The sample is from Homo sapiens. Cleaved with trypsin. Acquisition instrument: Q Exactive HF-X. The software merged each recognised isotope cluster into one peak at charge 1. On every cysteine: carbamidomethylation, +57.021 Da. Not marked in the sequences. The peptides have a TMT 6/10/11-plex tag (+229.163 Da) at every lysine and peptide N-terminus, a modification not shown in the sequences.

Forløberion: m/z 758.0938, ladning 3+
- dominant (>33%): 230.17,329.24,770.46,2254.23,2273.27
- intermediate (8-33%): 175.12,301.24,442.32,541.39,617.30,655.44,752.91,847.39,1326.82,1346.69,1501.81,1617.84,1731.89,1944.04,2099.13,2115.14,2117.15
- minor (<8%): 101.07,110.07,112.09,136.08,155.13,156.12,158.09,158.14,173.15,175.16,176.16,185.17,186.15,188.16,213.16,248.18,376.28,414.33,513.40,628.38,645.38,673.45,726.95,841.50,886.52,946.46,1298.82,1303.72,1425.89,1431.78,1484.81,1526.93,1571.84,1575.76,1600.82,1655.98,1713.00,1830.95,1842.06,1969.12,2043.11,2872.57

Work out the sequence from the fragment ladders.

Since the precursor at m/z 758.0938 has charge 3+, its neutral mass is 2271.260 Da.

Start at 19.018 (water plus a proton) and follow the y series from the C-terminus:
y1 175.12: +156.10 = R
y? 617.30: +442.18 = a gap (residues unknown)
y? 847.39: +230.09 = a mass that would fit E + T, or M + V
y? 946.46: +99.07 = V
y? 1303.72: +357.26 = K(+229.16)
y? 1431.78: +128.06 = Q
y? 1617.84: +186.06 = a mass that would fit W, or A + D, or E + G
y? 1731.89: +114.05 = N
y? 1830.95: +99.06 = V
y? 1944.04: +113.09 = L/I
Interval from the last y ion to the full peptide (MH+): 328.23 = V with the terminal +229.16

b ladder from the N-terminus, baseline proton = 1.007:
b1 329.24: +328.23 = V with the terminal +229.16
b2 442.32: +113.08 = L/I
b3 541.39: +99.07 = V
b4 655.44: +114.05 = N
b5 770.46: +115.02 = D
b6 841.50: +71.04 = A
b8 1326.82: +485.32 = a mass that would fit K(+229.16) + Q
b9 1425.89: +99.07 = V
b10 1526.93: +101.04 = T
b11 1655.98: +129.05 = E
b12 1713.00: +57.02 = G
b14 1969.12: +256.12 = perhaps Q + Q
Between the last b ion and the whole peptide (MH+ - H2O): 285.14 = a mass that would fit E + R, or V + W

Across the two ladders, b 1969.12 to the complement of y 175.12: 129.03 = E

What the steps support is VLVNDAQKVTEG[256.12]ER; they leave the rest open. Leu and Ile weigh the same, so both are written L.

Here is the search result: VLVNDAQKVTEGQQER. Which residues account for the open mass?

The gap of 256.12 is QQ, calculated 256.117.
The whole peptide comes to 2271.259 Da, against 2271.260 measured.

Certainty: very strong
Explained peaks: immonium Q 101.07, immonium R-NH3 112.09, y1-NH3 158.09, y1 175.12, whole tag 230.17, a1 301.24, b1 329.24, a2 414.33, b2 442.32, a3 513.40, b3 541.39, y5 617.30, b4 655.44, b5 770.46, b6 841.50, y7 847.39, y8 946.46, a8 1298.82, y9 1303.72, b8 1326.82, b9 1425.89, y10 1431.78, y11-H2O 1484.81, b10 1526.93, y12-NH3 1600.82, y12 1617.84, b11 1655.98, b12 1713.00, y13 1731.89, y14 1830.95, y15 1944.04, b14 1969.12